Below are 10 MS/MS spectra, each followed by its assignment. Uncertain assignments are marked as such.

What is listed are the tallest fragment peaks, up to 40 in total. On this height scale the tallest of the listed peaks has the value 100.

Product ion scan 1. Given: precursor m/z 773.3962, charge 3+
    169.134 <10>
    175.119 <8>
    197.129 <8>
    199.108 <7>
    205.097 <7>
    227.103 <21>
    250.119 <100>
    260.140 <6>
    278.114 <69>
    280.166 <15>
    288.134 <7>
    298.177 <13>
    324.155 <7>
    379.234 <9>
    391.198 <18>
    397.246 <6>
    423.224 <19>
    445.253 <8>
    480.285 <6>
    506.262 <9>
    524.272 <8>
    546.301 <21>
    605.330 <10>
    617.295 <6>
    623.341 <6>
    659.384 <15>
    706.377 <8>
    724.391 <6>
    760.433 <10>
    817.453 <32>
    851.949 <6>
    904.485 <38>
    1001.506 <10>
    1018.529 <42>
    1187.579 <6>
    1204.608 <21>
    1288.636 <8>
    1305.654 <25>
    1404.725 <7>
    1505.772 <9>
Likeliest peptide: (+57.02)-GYLPEPVTVTWNSGTLTNGVR [0.70]
Labelled peaks:
    169.134 <10> <internal PV-28>
    175.119 <8> <y1>
    197.129 <8> <internal PV>
    199.108 <7> <internal PE-28>
    205.097 <7> <?>
    227.103 <21> <internal PE>
    250.119 <100> <a2>
    260.140 <6> <internal TW-28>
    278.114 <69> <b2>
    280.166 <15> <internal PVT-18>
    288.134 <7> <internal TW>
    298.177 <13> <internal PVT>
    324.155 <7> <internal PEP>
    379.234 <9> <?>
    391.198 <18> <b3>
    397.246 <6> <internal PVTV>
    423.224 <19> <internal PEPV>
    445.253 <8> <y4>
    480.285 <6> <?>
    506.262 <9> <?>
    524.272 <8> <internal PEPVT>
    546.301 <21> <y5>
    605.330 <10> <?>
    617.295 <6> <b5>
    623.341 <6> <internal PEPVTV>
    659.384 <15> <y6>
    706.377 <8> <?>
    724.391 <6> <?>
    760.433 <10> <y7>
    817.453 <32> <y8>
    851.949 <6> <?>
    904.485 <38> <y9>
    1001.506 <10> <y10-17>
    1018.529 <42> <y10>
    1187.579 <6> <y11-17>
    1204.608 <21> <y11>
    1288.636 <8> <y12-17>
    1305.654 <25> <y12>
    1404.725 <7> <y13>
    1505.772 <9> <y14>

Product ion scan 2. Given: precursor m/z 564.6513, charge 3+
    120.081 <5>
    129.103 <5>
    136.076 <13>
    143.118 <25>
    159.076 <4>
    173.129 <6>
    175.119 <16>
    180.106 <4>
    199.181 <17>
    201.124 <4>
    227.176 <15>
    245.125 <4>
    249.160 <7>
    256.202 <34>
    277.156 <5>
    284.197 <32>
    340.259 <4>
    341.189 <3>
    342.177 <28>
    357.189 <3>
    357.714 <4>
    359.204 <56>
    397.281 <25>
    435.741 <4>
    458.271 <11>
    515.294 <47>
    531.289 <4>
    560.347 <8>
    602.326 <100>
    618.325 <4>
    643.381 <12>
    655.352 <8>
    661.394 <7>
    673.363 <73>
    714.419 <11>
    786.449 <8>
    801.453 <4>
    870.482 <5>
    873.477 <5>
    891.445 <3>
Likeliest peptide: unassigned

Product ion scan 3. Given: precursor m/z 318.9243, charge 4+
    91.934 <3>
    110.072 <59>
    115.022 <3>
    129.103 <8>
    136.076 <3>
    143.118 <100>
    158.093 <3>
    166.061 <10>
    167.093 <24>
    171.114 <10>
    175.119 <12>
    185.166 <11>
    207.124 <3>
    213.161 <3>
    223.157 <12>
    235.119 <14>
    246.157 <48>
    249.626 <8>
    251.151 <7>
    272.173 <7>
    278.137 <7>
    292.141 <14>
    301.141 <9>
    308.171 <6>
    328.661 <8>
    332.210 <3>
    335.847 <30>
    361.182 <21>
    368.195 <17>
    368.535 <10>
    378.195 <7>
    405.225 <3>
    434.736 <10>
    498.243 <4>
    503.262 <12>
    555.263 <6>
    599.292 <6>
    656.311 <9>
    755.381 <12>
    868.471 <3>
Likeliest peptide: GIPHLVTH(+57.02)DAR [0.75]
Labelled peaks:
    91.934 <3> <?>
    110.072 <59> <immonium H>
    115.022 <3> <?>
    129.103 <8> <?>
    136.076 <3> <?>
    143.118 <100> <a2>
    158.093 <3> <y1-17>
    166.061 <10> <?>
    167.093 <24> <?>
    171.114 <10> <b2>
    175.119 <12> <y1>
    185.166 <11> <internal LV-28>
    207.124 <3> <internal PH-28>
    213.161 <3> <internal LV>
    223.157 <12> <internal HL-28>
    235.119 <14> <internal PH>
    246.157 <48> <y2>
    249.626 <8> <?>
    251.151 <7> <internal HL>
    272.173 <7> <?>
    278.137 <7> <y4^2+>
    292.141 <14> <?>
    301.141 <9> <?>
    308.171 <6> <?>
    328.661 <8> <y5^2+>
    332.210 <3> <?>
    335.847 <30> <y8^3+>
    361.182 <21> <y3>
    368.195 <17> <y9^3+>
    368.535 <10> <?>
    378.195 <7> <y6^2+>
    405.225 <3> <b4>
    434.736 <10> <y7^2+>
    498.243 <4> <?>
    503.262 <12> <y8^2+>
    555.263 <6> <y4>
    599.292 <6> <?>
    656.311 <9> <y5>
    755.381 <12> <y6>
    868.471 <3> <y7>

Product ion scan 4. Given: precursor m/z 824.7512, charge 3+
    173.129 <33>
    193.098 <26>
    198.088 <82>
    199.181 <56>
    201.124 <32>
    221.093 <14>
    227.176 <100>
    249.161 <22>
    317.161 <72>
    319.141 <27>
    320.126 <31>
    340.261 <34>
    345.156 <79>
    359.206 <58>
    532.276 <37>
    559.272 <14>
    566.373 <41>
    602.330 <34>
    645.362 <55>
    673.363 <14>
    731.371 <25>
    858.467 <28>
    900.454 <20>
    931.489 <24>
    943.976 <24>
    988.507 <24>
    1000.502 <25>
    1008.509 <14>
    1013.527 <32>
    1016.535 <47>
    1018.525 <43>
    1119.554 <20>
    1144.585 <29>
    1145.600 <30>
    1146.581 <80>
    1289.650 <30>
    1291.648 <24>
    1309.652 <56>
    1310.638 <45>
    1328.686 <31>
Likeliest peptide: (+26.02)-NGFIQSLKDDPSQSANVLGEAQK [0.40]
Labelled peaks:
    173.129 <33> <?>
    193.098 <26> <?>
    198.088 <82> <b2>
    199.181 <56> <?>
    201.124 <32> <?>
    221.093 <14> <?>
    227.176 <100> <?>
    249.161 <22> <?>
    317.161 <72> <a3>
    319.141 <27> <?>
    320.126 <31> <?>
    340.261 <34> <?>
    345.156 <79> <b3>
    359.206 <58> <?>
    532.276 <37> <y5>
    559.272 <14> <?>
    566.373 <41> <?>
    602.330 <34> <?>
    645.362 <55> <y6>
    673.363 <14> <?>
    731.371 <25> <?>
    858.467 <28> <y8>
    900.454 <20> <y17^2+>
    931.489 <24> <?>
    943.976 <24> <y18^2+>
    988.507 <24> <?>
    1000.502 <25> <?>
    1008.509 <14> <?>
    1013.527 <32> <?>
    1016.535 <47> <y10>
    1018.525 <43> <?>
    1119.554 <20> <?>
    1144.585 <29> <?>
    1145.600 <30> <?>
    1146.581 <80> <?>
    1289.650 <30> <?>
    1291.648 <24> <?>
    1309.652 <56> <?>
    1310.638 <45> <b12-18>
    1328.686 <31> <y13>

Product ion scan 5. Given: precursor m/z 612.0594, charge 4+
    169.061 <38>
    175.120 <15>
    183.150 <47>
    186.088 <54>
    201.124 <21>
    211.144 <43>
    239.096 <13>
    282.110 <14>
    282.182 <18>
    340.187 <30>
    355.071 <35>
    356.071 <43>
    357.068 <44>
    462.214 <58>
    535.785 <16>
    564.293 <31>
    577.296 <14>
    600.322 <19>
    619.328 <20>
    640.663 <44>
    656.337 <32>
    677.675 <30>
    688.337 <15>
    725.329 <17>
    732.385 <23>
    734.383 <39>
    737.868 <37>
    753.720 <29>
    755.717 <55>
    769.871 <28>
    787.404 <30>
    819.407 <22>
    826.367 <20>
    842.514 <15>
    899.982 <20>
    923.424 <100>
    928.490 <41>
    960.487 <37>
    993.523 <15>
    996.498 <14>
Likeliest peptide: GQPLEPK(+58.01)VYTM(+15.99)GPPREELSSR [0.30]
Labelled peaks:
    169.061 <38> <b2-17>
    175.120 <15> <y1>
    183.150 <47> <?>
    186.088 <54> <b2>
    201.124 <21> <?>
    211.144 <43> <?>
    239.096 <13> <?>
    282.110 <14> <?>
    282.182 <18> <?>
    340.187 <30> <?>
    355.071 <35> <?>
    356.071 <43> <?>
    357.068 <44> <?>
    462.214 <58> <?>
    535.785 <16> <b9^2+>
    564.293 <31> <y10^2+>
    577.296 <14> <b10-18^2+>
    600.322 <19> <?>
    619.328 <20> <?>
    640.663 <44> <?>
    656.337 <32> <?>
    677.675 <30> <?>
    688.337 <15> <b12^2+>
    725.329 <17> <?>
    732.385 <23> <?>
    734.383 <39> <?>
    737.868 <37> <y13-64^2+>
    753.720 <29> <?>
    755.717 <55> <?>
    769.871 <28> <y13^2+>
    787.404 <30> <y14-64^2+>
    819.407 <22> <y14^2+>
    826.367 <20> <?>
    842.514 <15> <?>
    899.982 <20> <?>
    923.424 <100> <?>
    928.490 <41> <?>
    960.487 <37> <?>
    993.523 <15> <?>
    996.498 <14> <?>

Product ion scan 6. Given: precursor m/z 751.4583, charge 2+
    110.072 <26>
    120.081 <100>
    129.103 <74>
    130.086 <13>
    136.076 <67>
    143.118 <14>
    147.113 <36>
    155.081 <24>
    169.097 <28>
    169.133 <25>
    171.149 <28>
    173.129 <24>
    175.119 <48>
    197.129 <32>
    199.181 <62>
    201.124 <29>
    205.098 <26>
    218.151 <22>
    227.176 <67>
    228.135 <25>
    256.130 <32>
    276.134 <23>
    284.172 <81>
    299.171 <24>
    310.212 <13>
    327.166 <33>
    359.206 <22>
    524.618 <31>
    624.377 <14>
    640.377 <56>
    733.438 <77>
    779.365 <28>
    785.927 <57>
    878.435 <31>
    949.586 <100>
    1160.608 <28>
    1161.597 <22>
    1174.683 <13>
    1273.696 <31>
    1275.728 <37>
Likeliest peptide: IITGPAPVLP(+15.99)PAALR [0.20]; IITGPAPVLPP(+15.99)AALR [0.20]
Labelled peaks (best match):
    110.072 <26> <?>
    120.081 <100> <?>
    129.103 <74> <?>
    130.086 <13> <?>
    136.076 <67> <?>
    143.118 <14> <?>
    147.113 <36> <?>
    155.081 <24> <?>
    169.097 <28> <?>
    169.133 <25> <?>
    171.149 <28> <?>
    173.129 <24> <?>
    175.119 <48> <y1>
    197.129 <32> <?>
    199.181 <62> <a2>
    201.124 <29> <?>
    205.098 <26> <?>
    218.151 <22> <?>
    227.176 <67> <b2>
    228.135 <25> <?>
    256.130 <32> <internal TGP>
    276.134 <23> <?>
    284.172 <81> <?>
    299.171 <24> <?>
    310.212 <13> <b3-18>
    327.166 <33> <internal TGPA>
    359.206 <22> <?>
    524.618 <31> <?>
    624.377 <14> <?>
    640.377 <56> <y6>
    733.438 <77> <?>
    779.365 <28> <?>
    785.927 <57> <?>
    878.435 <31> <?>
    949.586 <100> <y9>
    1160.608 <28> <?>
    1161.597 <22> <?>
    1174.683 <13> <y12>
    1273.696 <31> <?>
    1275.728 <37> <y13>

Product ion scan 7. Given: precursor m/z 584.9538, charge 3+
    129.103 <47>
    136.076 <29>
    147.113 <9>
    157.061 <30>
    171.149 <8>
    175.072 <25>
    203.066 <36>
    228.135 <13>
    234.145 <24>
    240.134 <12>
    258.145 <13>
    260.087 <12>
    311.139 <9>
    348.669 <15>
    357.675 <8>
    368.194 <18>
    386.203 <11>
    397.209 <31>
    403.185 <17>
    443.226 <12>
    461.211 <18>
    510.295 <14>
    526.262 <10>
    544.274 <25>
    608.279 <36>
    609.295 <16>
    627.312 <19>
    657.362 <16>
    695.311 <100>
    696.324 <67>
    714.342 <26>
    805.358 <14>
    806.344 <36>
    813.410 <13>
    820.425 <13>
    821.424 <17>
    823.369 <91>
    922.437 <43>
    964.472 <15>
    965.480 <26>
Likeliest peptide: GKPSPWQSSTSTGESSK selected as M+2 [0.40]
Labelled peaks:
    129.103 <47> <y1-18>
    136.076 <29> <?>
    147.113 <9> <y1>
    157.061 <30> <?>
    171.149 <8> <?>
    175.072 <25> <?>
    203.066 <36> <?>
    228.135 <13> <?>
    234.145 <24> <y2>
    240.134 <12> <?>
    258.145 <13> <?>
    260.087 <12> <?>
    311.139 <9> <?>
    348.669 <15> <?>
    357.675 <8> <?>
    368.194 <18> <?>
    386.203 <11> <?>
    397.209 <31> <?>
    403.185 <17> <?>
    443.226 <12> <?>
    461.211 <18> <?>
    510.295 <14> <?>
    526.262 <10> <?>
    544.274 <25> <?>
    608.279 <36> <y6>
    609.295 <16> <?>
    627.312 <19> <?>
    657.362 <16> <?>
    695.311 <100> <y7>
    696.324 <67> <?>
    714.342 <26> <?>
    805.358 <14> <?>
    806.344 <36> <?>
    813.410 <13> <?>
    820.425 <13> <?>
    821.424 <17> <?>
    823.369 <91> <?>
    922.437 <43> <?>
    964.472 <15> <?>
    965.480 <26> <?>

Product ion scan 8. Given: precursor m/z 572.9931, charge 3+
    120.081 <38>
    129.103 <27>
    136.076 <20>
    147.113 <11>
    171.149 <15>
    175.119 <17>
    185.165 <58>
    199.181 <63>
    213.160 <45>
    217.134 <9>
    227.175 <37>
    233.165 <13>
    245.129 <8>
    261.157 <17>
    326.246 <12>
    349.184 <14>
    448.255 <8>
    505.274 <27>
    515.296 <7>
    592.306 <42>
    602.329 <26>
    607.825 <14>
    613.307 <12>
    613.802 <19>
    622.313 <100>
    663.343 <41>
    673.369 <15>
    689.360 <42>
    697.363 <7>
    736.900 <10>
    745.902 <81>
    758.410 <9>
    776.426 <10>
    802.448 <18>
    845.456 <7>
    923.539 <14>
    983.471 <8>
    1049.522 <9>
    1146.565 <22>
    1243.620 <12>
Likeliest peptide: LLLSINVTNTRTSER [0.85]
Labelled peaks:
    120.081 <38> <?>
    129.103 <27> <?>
    136.076 <20> <?>
    147.113 <11> <?>
    171.149 <15> <?>
    175.119 <17> <y1>
    185.165 <58> <?>
    199.181 <63> <a2>
    213.160 <45> <?>
    217.134 <9> <?>
    227.175 <37> <b2>
    233.165 <13> <?>
    245.129 <8> <?>
    261.157 <17> <?>
    326.246 <12> <?>
    349.184 <14> <?>
    448.255 <8> <?>
    505.274 <27> <?>
    515.296 <7> <?>
    592.306 <42> <?>
    602.329 <26> <?>
    607.825 <14> <?>
    613.307 <12> <?>
    613.802 <19> <?>
    622.313 <100> <?>
    663.343 <41> <?>
    673.369 <15> <?>
    689.360 <42> <y12^2+>
    697.363 <7> <?>
    736.900 <10> <y13-18^2+>
    745.902 <81> <y13^2+>
    758.410 <9> <?>
    776.426 <10> <?>
    802.448 <18> <y14^2+>
    845.456 <7> <?>
    923.539 <14> <?>
    983.471 <8> <?>
    1049.522 <9> <?>
    1146.565 <22> <?>
    1243.620 <12> <?>

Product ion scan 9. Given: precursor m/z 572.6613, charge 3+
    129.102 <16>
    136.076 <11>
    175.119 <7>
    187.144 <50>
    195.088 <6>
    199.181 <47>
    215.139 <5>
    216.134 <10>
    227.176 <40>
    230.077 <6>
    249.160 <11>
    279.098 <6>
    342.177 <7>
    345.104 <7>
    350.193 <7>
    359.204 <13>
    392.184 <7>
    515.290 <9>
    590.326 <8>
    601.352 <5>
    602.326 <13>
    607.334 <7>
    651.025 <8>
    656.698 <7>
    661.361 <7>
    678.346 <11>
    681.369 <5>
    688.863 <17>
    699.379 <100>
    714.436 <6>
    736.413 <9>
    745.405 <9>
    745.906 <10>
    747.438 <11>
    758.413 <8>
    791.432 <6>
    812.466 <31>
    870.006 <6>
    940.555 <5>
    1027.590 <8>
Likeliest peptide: LLIYKAS(-18.01)TLESGVPSR [0.15]; LLIYKAST(-18.01)LESGVPSR [0.10]; LLIYKASTLE(-18.01)SGVPSR [0.10]
Labelled peaks (best match):
    129.102 <16> <?>
    136.076 <11> <immonium Y>
    175.119 <7> <y1>
    187.144 <50> <?>
    195.088 <6> <?>
    199.181 <47> <a2>
    215.139 <5> <?>
    216.134 <10> <?>
    227.176 <40> <b2>
    230.077 <6> <?>
    249.160 <11> <?>
    279.098 <6> <?>
    342.177 <7> <y3-17>
    345.104 <7> <?>
    350.193 <7> <?>
    359.204 <13> <y3>
    392.184 <7> <?>
    515.290 <9> <y5>
    590.326 <8> <?>
    601.352 <5> <b11^2+>
    602.326 <13> <y6>
    607.334 <7> <y12^2+>
    651.025 <8> <?>
    656.698 <7> <?>
    661.361 <7> <?>
    678.346 <11> <?>
    681.369 <5> <?>
    688.863 <17> <y13^2+>
    699.379 <100> <?>
    714.436 <6> <?>
    736.413 <9> <?>
    745.405 <9> <y14^2+>
    745.906 <10> <y14^2+ M+1>
    747.438 <11> <?>
    758.413 <8> <?>
    791.432 <6> <?>
    812.466 <31> <?>
    870.006 <6> <?>
    940.555 <5> <?>
    1027.590 <8> <?>

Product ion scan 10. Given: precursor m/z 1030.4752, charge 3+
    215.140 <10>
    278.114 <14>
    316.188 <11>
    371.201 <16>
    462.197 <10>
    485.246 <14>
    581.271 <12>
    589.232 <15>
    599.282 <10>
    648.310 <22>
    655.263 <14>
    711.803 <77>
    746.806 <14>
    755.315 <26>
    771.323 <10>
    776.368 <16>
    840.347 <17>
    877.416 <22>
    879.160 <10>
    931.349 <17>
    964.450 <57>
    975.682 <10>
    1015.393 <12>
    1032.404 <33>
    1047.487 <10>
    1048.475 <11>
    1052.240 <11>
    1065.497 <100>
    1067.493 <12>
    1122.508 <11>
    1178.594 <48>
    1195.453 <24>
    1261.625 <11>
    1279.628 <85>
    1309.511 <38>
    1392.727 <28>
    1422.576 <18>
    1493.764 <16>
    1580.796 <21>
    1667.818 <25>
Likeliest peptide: (+57.02)-TPQNSADC(+57.02)TYNLSSTLTLTSTQYNSHK [0.50]; TPQNSAD(+57.02)C(+57.02)TYNLSSTLTLTSTQYNSHK [0.35]
Labelled peaks (best match):
    215.140 <10> <internal TL>
    278.114 <14> <internal YN>
    316.188 <11> <internal TLT>
    371.201 <16> <y3>
    462.197 <10> <?>
    485.246 <14> <y4>
    581.271 <12> <y10-17^2+>
    589.232 <15> <?>
    599.282 <10> <?>
    648.310 <22> <y5>
    655.263 <14> <?>
    711.803 <77> <?>
    746.806 <14> <?>
    755.315 <26> <?>
    771.323 <10> <b7>
    776.368 <16> <y6>
    840.347 <17> <?>
    877.416 <22> <y7>
    879.160 <10> <?>
    931.349 <17> <b8>
    964.450 <57> <y8>
    975.682 <10> <?>
    1015.393 <12> <b9-17>
    1032.404 <33> <b9>
    1047.487 <10> <y9-18>
    1048.475 <11> <y9-17>
    1052.240 <11> <?>
    1065.497 <100> <y9>
    1067.493 <12> <?>
    1122.508 <11> <?>
    1178.594 <48> <y10>
    1195.453 <24> <b10>
    1261.625 <11> <y11-18>
    1279.628 <85> <y11>
    1309.511 <38> <b11>
    1392.727 <28> <y12>
    1422.576 <18> <b12>
    1493.764 <16> <y13>
    1580.796 <21> <y14>
    1667.818 <25> <y15>

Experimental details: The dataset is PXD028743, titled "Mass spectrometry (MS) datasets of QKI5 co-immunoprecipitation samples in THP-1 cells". The sample was prepared from Homo sapiens. Sample conditions: strain: THP-1; material: nuclear lysate; treatment: anti-QKI5 immunoprecipitation. Digestion: trypsin. Instrument = Q Exactive; fragmentation = HCD.